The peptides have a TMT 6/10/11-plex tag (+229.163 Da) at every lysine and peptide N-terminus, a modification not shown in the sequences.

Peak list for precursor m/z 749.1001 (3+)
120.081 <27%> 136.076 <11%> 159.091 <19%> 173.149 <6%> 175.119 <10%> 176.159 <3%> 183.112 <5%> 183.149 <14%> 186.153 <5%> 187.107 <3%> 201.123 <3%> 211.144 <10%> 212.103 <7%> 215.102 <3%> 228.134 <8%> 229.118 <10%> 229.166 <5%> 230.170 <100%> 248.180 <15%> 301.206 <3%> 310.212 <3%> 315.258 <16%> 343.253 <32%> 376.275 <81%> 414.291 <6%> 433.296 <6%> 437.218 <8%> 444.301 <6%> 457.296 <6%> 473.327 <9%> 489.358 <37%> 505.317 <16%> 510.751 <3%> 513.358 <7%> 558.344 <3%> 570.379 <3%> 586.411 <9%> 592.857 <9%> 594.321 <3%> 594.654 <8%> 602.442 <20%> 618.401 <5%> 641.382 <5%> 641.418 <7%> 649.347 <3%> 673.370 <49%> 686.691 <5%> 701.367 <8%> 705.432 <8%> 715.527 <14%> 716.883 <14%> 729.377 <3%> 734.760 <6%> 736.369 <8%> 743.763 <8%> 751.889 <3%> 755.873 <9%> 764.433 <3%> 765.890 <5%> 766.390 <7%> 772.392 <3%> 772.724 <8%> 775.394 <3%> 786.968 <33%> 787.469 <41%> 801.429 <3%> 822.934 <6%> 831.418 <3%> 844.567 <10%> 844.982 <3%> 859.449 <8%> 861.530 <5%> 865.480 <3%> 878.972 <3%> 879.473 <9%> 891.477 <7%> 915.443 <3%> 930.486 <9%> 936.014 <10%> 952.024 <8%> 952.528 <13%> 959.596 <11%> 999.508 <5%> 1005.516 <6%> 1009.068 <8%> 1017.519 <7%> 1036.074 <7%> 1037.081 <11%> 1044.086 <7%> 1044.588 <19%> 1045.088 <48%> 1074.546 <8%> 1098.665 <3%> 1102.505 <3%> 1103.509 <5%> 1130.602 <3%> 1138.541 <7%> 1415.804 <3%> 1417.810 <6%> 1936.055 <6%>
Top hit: LTNDWASLRDELLIK (0.99)
Molecular formula: C96[13C]8H171N23[15N]2O29
Calculated monoisotopic mass: 2244.2884 Da
Mass error: -4.4 ppm
Bond coverage: 14 of 14
Stretches of unproven order: none
What each peak is: 376.275 y1, 489.358 y2, 602.442 y3, 715.527 y4, 844.567 y5, 959.596 y6, 786.968 y11^2, 952.024 y14^2, 343.253 b1, 444.301 b2, 558.344 b3, 673.370 b4, 859.449 b5, 930.486 b6, 1017.519 b7, 1130.602 b8, 701.367 b10^2, 765.890 b11^2, 878.972 b13^2, 1098.665 y7-NH3, 999.508 b7-H2O, 315.258 a1, 159.091 Imm-W, 230.170 intact tag, 766.390 b11^2+i, 787.469 y11^2+i, 952.528 y14^2+i

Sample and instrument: Organism: Drosophila melanogaster. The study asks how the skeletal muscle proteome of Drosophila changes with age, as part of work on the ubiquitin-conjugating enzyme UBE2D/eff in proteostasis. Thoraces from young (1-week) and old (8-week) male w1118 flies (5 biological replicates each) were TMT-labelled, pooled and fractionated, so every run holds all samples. Sample details: run type: fraction series; strain: w1118; material: thorax (skeletal muscle), male; mixed conditions: age 1 week and 8 weeks; fraction: 1. Protease used: trypsin. The instrument in this experiment was Orbitrap Fusion; ions were fragmented by HCD.